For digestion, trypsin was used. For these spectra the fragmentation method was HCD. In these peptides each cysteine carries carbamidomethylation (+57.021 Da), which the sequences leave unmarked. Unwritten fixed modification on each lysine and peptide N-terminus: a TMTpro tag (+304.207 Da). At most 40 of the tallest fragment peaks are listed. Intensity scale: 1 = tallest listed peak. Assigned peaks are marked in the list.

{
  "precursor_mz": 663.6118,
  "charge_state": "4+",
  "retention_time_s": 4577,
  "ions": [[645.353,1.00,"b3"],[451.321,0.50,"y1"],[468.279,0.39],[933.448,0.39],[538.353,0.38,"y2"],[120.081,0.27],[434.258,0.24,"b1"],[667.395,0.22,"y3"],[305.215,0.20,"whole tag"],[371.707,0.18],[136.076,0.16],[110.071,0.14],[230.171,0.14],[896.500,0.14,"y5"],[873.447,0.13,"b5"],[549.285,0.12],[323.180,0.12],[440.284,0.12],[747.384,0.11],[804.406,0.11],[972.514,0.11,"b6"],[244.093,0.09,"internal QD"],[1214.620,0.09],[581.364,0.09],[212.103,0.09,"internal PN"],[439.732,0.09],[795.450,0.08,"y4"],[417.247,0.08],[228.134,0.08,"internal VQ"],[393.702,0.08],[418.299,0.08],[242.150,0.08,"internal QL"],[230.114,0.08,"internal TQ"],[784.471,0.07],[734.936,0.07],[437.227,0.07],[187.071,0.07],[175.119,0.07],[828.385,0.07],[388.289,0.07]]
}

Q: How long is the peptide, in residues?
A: 18 residues long.

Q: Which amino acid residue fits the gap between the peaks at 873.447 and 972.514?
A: They sit 99.067 apart, and that matches valine (V) (residue mass 99.068).

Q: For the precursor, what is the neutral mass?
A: Result 2650.418 Da; calc: (m/z − 1.00728) × 4.

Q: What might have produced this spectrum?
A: EPNPMVQLSIQDVTQESK 0.99

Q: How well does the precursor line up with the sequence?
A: Against the calculated m/z of 663.6106, the error is +1.8 ppm.